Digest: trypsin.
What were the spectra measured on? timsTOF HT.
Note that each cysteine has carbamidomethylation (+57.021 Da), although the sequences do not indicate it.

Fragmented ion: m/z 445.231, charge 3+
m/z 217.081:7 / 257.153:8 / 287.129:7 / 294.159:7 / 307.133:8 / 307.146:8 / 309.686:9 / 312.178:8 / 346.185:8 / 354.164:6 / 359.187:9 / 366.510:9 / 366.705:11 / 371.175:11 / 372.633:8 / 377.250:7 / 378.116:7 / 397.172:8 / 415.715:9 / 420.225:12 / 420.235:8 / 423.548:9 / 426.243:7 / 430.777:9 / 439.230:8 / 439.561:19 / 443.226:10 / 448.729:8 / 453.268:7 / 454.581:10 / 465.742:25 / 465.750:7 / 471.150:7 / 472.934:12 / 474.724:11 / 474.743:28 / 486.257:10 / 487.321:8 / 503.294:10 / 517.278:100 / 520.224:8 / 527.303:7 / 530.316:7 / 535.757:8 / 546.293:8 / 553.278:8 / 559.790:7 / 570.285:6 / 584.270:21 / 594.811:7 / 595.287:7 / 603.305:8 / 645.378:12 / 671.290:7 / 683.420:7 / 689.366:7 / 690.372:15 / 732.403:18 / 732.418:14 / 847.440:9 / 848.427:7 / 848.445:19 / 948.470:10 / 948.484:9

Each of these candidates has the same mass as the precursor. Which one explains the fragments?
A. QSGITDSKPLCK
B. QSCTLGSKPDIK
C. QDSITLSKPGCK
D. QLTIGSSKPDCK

QSGITDSKPLCK, labeled A. b and y ions matched in the spectrum: 11 for A, 2 for B, 2 for C and 2 for D.

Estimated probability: 0.99
Ions assigned: 217.081 = internal TD, 307.146 = y2, 366.705 = y6²⁺, 371.175 = internal PLC, 415.715 = y7-NH3²⁺, 420.225 = y3, 439.230 = precursor-H2O³⁺, 439.561 = precursor-NH3³⁺, 448.729 = b9-H2O²⁺, 465.742 = y8-H2O²⁺, 474.743 = y8²⁺, 517.278 = y4, 559.790 = y10²⁺, 584.270 = b6-H2O, 594.811 = y11-NH3²⁺, 603.305 = y11²⁺, 645.378 = y5, 671.290 = b7-H2O, 732.403 = y6, 847.440 = y7, 948.484 = y8